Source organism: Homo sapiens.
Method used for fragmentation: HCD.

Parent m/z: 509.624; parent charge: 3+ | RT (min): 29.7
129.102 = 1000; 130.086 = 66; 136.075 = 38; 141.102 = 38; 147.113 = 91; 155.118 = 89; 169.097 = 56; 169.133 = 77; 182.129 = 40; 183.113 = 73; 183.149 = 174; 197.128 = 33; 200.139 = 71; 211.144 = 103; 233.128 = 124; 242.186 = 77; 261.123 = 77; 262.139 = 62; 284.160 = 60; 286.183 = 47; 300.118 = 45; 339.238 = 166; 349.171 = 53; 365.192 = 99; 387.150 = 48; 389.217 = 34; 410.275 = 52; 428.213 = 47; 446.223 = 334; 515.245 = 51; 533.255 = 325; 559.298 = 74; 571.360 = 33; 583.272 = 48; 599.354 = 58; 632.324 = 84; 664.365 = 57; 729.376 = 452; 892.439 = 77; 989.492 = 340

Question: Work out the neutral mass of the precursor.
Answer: 1525.850 Da; that is (m/z − 1.00728) times 3.

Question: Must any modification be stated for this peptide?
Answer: No, none to report.

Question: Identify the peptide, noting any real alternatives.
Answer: KAPLKPYPVSPSDK
ID confidence: 0.99
Could also be: nothing close

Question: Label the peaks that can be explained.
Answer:
| m/z | ion |
|---|---|
| 129.102 | y1-H2O |
| 729.376 | y7 |
| 989.492 | y9 |
| 446.223 | y4 |
| 533.255 | y5 |
| 183.149 | PL-CO internal |
| 339.238 | PLK internal |
| 233.128 | PY-CO internal |
| 211.144 | PL internal |
| 365.192 | y7++ |
| 147.113 | y1 |
| 632.324 | y6 |
| 261.123 | PY internal |
| 242.186 | LK internal |
| 892.439 | y8 |
| 559.298 | y10++ |
| 183.113 | b2-NH3 |
| 200.139 | b2 |
| 130.086 | y1-NH3 |
| 262.139 | y2 |
| 284.160 | PVS internal |
| 599.354 | PLKPY internal |
| 664.365 | y12++ |
| 169.097 | AP internal |
| 349.171 | y3 |
| 410.275 | b4 |
| 515.245 | y5-H2O |
| 387.150 | SPSD internal |
| 583.272 | PVSPSD internal |
| 428.213 | y4-H2O |
| 300.118 | PSD internal |
| 182.129 | b2-H2O |
| 136.075 | immonium Y |
| 141.102 | AP-CO internal |
| 389.217 | KPY internal |
| 197.128 | b4-NH3++ |

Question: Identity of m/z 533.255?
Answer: The ion observed at m/z 533.255 is y5. It represents the last 5 residues (SPSDK), charge 1+.

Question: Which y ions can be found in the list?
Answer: y1, y2, y3, y4, y5, y6, y7, y8, y9, y10 and y12.

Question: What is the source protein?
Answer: Isoleucine--tRNA ligase, cytoplasmic (IARS1, P41252), residues 1038 to 1051.

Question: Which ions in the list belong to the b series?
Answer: b2 and b4.